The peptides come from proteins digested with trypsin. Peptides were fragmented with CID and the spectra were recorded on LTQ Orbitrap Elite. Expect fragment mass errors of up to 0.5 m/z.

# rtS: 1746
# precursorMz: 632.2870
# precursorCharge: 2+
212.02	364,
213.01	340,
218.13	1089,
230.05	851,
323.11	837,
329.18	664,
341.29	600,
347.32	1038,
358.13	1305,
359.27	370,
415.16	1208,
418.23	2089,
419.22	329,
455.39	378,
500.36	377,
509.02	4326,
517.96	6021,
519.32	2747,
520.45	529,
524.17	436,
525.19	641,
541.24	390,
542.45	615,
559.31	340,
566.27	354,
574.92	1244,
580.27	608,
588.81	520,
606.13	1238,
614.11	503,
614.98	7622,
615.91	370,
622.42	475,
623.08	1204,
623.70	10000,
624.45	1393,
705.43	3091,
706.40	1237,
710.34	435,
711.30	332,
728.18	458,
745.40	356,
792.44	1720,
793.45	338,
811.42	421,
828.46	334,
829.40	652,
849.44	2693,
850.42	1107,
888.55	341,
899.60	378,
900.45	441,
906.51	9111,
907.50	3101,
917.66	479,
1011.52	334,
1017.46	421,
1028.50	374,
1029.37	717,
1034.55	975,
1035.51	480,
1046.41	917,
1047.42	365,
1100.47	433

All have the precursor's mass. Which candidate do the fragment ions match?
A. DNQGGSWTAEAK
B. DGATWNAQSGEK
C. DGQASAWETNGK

Select A (DNQGGSWTAEAK).

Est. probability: 0.99
Fragment annotation: 212.02 (b2-H2O) | 218.13 (y2) | 230.05 (b2) | 329.18 (y3-H2O) | 347.32 (y3) | 358.13 (b3) | 359.27 (b3 iso1) | 415.16 (b4) | 418.23 (y4) | 419.22 (y4 iso1) | 509.02 (y10-H2O^2+) | 517.96 (y10^2+) | 519.32 (y5) | 520.45 (y5 iso1) | 541.24 (b6-H2O) | 559.31 (b6) | 574.92 (y11^2+) | 623.70 (prec-H2O^2+) | 705.43 (y6) | 706.40 (y6 iso1) | 745.40 (b7) | 792.44 (y7) | 793.45 (y7 iso1) | 828.46 (b8-H2O) | 829.40 (b8-NH3) | 849.44 (y8) | 850.42 (y8 iso1) | 888.55 (y9-H2O) | 900.45 (b9-NH3) | 906.51 (y9) | 907.50 (y9 iso1) | 1017.46 (y10-NH3) | 1028.50 (b10-H2O) | 1029.37 (b10-NH3) | 1034.55 (y10) | 1035.51 (y10 iso1) | 1046.41 (b10) | 1047.42 (b10 iso1) | 1100.47 (b11-NH3)